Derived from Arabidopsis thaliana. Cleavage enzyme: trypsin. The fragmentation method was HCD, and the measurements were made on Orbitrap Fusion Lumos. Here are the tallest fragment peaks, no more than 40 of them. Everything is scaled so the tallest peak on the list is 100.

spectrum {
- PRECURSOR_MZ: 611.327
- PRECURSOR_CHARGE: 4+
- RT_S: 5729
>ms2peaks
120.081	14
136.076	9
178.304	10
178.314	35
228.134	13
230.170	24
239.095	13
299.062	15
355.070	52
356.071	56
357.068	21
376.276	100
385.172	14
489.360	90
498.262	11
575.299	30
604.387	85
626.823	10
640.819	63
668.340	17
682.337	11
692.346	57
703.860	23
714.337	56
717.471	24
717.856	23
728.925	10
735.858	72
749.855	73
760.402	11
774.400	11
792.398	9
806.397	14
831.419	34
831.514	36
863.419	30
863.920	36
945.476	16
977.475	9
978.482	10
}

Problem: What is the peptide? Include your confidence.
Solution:
1. (tmt)-EAFDFRPGMM(ox)AINLDLK(tmt) (confidence 0.95)

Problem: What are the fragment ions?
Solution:
| m/z | ion |
|---|---|
| 376.276 | y(1) |
| 489.360 | y(2) |
| 604.387 | y(3) |
| 749.855 | b(11)(2+) |
| 640.819 | b(9)(2+) |
| 692.346 | b(4) |
| 714.337 | b(10)(2+) |
| 831.514 | y(5) |
| 863.920 | b(13)(2+)+i |
| 575.299 | b(8)(2+) |
| 863.419 | b(13)(2+) |
| 230.170 | tag ion |
| 717.471 | y(4) |
| 806.397 | b(12)(2+) |
| 120.081 | imm F |
| 228.134 | int IN |
| 498.262 | b(6)(2+) |
| 978.482 | b(6)-NH3 |
| 977.475 | b(15)(2+) |

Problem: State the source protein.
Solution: S-adenosylmethionine synthase 3 (METK3, Q9SJL8), residues 339 to 355.